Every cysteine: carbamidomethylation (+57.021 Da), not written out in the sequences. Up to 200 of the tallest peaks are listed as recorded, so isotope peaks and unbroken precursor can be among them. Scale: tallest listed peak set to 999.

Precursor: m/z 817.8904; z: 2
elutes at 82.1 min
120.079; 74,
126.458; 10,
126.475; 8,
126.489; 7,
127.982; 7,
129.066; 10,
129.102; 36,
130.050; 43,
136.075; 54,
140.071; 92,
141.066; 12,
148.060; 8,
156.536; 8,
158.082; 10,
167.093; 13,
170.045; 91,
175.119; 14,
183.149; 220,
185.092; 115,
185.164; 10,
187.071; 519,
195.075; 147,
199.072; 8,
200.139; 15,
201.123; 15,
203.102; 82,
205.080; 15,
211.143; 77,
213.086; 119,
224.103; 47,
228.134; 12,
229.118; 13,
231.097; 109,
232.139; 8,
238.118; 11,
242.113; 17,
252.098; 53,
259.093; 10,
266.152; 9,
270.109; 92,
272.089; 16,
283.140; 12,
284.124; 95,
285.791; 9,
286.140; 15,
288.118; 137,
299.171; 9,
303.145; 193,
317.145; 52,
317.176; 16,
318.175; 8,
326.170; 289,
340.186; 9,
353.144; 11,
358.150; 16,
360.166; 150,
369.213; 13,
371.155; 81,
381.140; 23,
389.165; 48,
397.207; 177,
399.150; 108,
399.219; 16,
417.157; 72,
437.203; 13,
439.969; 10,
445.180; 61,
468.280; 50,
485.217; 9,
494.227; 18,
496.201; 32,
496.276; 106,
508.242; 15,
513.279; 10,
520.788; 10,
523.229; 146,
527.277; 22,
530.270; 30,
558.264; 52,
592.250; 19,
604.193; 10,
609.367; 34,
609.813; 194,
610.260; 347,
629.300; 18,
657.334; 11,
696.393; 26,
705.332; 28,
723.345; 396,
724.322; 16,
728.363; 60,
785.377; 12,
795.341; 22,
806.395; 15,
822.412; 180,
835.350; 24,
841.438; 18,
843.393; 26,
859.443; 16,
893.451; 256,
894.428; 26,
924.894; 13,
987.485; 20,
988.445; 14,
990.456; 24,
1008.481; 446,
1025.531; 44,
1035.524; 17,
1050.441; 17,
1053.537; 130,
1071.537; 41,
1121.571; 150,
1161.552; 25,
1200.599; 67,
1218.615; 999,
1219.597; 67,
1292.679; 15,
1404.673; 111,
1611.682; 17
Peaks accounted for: 303.145 -> y2, 360.166 -> y3, 523.229 -> y4, 610.260 -> y5, 723.345 -> y6, 822.412 -> y7, 893.451 -> y8, 1008.481 -> y9, 1121.571 -> y10, 1218.615 -> y11, 609.813 -> y11^2+, 1404.673 -> y13, 231.097 -> b2, 288.118 -> b3, 417.157 -> b4, 592.250 -> y5-18, 705.332 -> y6-18, 990.456 -> y9-18, 1200.599 -> y11-18, 213.086 -> b2-18, 270.109 -> b3-18, 399.150 -> b4-18, 496.201 -> b5-18, 724.322 -> b7-18, 795.341 -> b8-18, 894.428 -> b9-18, 203.102 -> a2, 389.165 -> a4, 183.149 -> int. PL-28, 187.071 -> int. GE, 201.123 -> int. LS, 211.143 -> int. PL, 229.118 -> int. LD, 284.124 -> int. GEP, 286.140 -> int. DAV, 326.170 -> int. PLD, 340.186 -> int. EPL, 358.150 -> int. YGH, 397.207 -> int. GEPL, 445.180 -> int. SYGH, 496.276 -> int. PLDAV, 120.079 -> Imm-F, 136.075 -> Imm-Y
Candidates:
1) ETGEPLDAVLSYGHF | near certain, 99%
Molecular formula: C74H107N17O25; Monoisotopic mass: 1633.7624 Da; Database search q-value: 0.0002; From protein: NADP-dependent oxidoreductase domain-containing protein (SMACR_03307, A0A8S9A1J7); Residues: 184-198; Taxon: Sordaria macrospora; Termini: one end was not made by the enzyme; Order taken from the database: E1-T2, H14-F15

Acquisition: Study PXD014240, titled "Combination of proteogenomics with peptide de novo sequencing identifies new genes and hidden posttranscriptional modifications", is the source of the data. In terms of species, the sample is from Sordaria macrospora. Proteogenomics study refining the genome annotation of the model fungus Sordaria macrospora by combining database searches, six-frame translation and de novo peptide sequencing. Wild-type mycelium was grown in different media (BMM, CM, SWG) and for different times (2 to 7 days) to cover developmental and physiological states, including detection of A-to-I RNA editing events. Sample details: strain: R19027 (wild type); genotype: wild type; genome: PRJNA391581; material: mycelium; time: 7 days; medium: BMM liquid medium; method: trypsin digestion, pH 8. Proteins were proteolysed with trypsin.